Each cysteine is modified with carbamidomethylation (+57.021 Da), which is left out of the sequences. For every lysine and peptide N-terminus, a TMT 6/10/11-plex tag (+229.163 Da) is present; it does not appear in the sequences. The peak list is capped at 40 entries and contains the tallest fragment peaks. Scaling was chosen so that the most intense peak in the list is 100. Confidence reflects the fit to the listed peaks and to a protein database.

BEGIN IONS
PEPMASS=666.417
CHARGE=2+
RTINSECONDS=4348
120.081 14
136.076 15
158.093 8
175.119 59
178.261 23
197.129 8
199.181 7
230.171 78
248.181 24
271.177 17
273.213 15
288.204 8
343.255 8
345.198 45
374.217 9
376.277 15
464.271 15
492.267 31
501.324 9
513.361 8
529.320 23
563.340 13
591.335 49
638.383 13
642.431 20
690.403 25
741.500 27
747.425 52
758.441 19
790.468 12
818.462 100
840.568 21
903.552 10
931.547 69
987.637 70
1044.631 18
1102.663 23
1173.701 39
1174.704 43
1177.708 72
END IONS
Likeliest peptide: DFVVGALILR
Conf.: confident
Monoisotopic mass: 1330.8176 Da; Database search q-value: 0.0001
Marked peaks:
175.119 y1 +R
288.204 y2 +L
642.431 y6
741.500 y7 +V
840.568 y8 +V
987.637 y9 +F
345.198 b1 +D
492.267 b2 +F
591.335 b3 +V
690.403 b4 +V
747.425 b5 +G
818.462 b6 +A
931.547 b7 +L
1044.631 b8 +I
158.093 y1-NH3
271.177 y2-NH3
464.271 a2
563.340 a3
790.468 a6
903.552 a7
120.081 imm F
230.171 tag ion

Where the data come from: The sample is from Cricetulus griseus. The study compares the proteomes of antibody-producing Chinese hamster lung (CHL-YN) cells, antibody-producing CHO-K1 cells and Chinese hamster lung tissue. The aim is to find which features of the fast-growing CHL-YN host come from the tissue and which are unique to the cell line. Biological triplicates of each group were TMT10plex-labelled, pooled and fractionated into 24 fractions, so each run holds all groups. The sample: tmt channels: CHO-K1-IgG cells, CHL-YN-IgG cells, lung tissue (triplicates); fraction: 24. The proteins had been digested by trypsin. The measurements used Orbitrap Fusion Lumos as the mass spectrometer and HCD for fragmentation.